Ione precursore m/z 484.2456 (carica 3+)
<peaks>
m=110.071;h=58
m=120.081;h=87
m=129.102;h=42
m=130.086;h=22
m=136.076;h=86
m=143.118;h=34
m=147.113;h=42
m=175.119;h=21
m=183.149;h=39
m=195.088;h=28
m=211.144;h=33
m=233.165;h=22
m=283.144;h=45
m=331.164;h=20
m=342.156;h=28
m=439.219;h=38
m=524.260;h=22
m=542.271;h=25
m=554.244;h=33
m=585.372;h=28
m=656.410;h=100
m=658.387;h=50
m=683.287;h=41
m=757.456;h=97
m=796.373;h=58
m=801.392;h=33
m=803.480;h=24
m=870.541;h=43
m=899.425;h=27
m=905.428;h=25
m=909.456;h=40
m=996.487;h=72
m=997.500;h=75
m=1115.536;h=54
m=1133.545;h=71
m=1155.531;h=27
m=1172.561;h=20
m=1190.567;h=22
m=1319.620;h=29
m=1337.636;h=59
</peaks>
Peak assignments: {"immonium F": 120.081, "immonium Y": 136.076, "y8": 996.487, "y9": 1133.545, "y11": 1337.636, "immonium H": 110.071, "y6": 796.373, "y9-H2O": 1115.536, "y1-H2O": 129.102, "y1": 147.113, "y5": 683.287, "y7": 909.456, "y3": 439.219, "y4": 554.244, "y11-H2O": 1319.620, "int(GH)": 195.088, "int(FGH)": 342.156, "b5": 542.271, "b5-H2O": 524.260, "a2": 233.165, "y1-NH3": 130.086, "y10": 1190.567, "y10-H2O": 1172.561}
Best match: IFGHSILEDYEK, probability 0.99
Modifications: none
Error: +0.7 ppm
Share of listed intensity explained: 58%
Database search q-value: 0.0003
Neutral mass: 1449.715 Da
Order taken from the database: Y10-E11

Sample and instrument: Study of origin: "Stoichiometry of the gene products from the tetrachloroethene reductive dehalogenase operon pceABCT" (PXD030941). Cleavage enzyme: trypsin. For these measurements the instrument was Orbitrap Exploris 480.